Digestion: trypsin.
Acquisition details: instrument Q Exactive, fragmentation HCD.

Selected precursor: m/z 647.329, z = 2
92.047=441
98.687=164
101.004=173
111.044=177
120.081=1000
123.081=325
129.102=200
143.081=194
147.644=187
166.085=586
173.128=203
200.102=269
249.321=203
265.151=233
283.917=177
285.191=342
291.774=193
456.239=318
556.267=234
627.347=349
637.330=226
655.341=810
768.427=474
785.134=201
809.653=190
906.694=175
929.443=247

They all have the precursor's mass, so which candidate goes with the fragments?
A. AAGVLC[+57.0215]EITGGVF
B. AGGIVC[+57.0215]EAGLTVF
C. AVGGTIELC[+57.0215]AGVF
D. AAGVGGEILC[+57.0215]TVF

Candidate D, AAGVGGEILC[+57.0215]TVF.

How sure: 0.99
Matched peaks: 166.085 is y1+, 265.151 is y2+, 143.081 is b2+, 200.102 is b3+, 655.341 is b8+, 768.427 is b9+, 637.330 is b8-H2O+, 627.347 is a8+, 120.081 is imm(F)